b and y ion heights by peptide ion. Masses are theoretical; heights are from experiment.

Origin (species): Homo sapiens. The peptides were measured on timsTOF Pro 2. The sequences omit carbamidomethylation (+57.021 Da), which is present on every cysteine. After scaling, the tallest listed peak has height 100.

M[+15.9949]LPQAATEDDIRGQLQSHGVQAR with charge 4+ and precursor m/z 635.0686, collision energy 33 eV
530.305:100 "y5"; 668.863:86 "y12++"; 441.731:85 "y8++"; 628.312:77 "b6";
725.405:69 "y13++"; 729.360:64 "b7"; 892.436:60 "b16++"; 1082.526:59 "b20++";
840.432:56 "y15++"; 473.283:53 "y4"; 882.454:52 "y8"; 955.477:44 "y17++";
667.363:35 "y6"; 1026.515:30 "y19++"; 990.996:21 "y18++"

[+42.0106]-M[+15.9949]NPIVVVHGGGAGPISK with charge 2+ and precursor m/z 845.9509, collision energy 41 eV
880.464:100 "y10"; 743.405:94 "y9"; 712.370:89 "b6"; 501.303:87 "y5";
304.096:84 "b2"; 613.301:81 "b5"; 514.233:79 "b4"; 1501.849:77 "y16";
1062.540:72 "b10"; 686.383:62 "y8"; 629.362:47 "y7"; 979.532:42 "y11";
1387.806:37 "y15"; 1177.669:28 "y13"; 1078.600:24 "y12"

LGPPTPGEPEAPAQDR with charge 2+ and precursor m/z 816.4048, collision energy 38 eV
883.427:100 "y8"; 563.319:84 "b6"; 586.294:76 "y5"; 1046.515:41 "b11";
1166.544:29 "y11"

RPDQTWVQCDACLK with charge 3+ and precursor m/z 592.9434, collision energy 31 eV
442.225:100 "b7++"; 784.374:90 "b6"; 598.294:89 "b5"; 606.292:81 "y5";
993.449:80 "y8"; 759.317:72 "b12++"; 766.322:72 "y6"; 883.442:62 "b7";
260.197:62 "y2"; 894.381:61 "y7"; 420.228:53 "y3"; 762.334:52 "y12++";
1011.501:50 "b8"; 497.247:49 "b4"; 497.228:25 "y8++"

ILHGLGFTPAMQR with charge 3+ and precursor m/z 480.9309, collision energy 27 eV
602.308:100 "y5"; 505.255:59 "y4"; 301.658:57 "y5++"; 534.340:53 "b5";
434.218:52 "y3"; 420.242:40 "b8++"; 738.430:38 "b7"; 703.356:25 "y6";
364.234:24 "b3"; 591.361:24 "b6"; 839.477:21 "b8"; 1077.551:18 "y10"

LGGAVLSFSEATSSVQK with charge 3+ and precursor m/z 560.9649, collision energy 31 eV
649.352:100 "y6"; 598.356:90 "b7"; 720.389:87 "y7"; 511.324:74 "b6";
849.431:70 "y8"; 468.735:60 "y9++"; 461.272:50 "y4"; 228.134:47 "b3";
299.171:41 "b4"; 275.171:36 "y2"; 398.240:33 "b5"; 548.304:31 "y5";
745.424:29 "b8"; 374.240:28 "y3"; 1283.648:24 "y12"; 936.463:23 "y9";
1083.532:23 "y10"; 961.499:19 "b10"; 1032.536:8 "b11"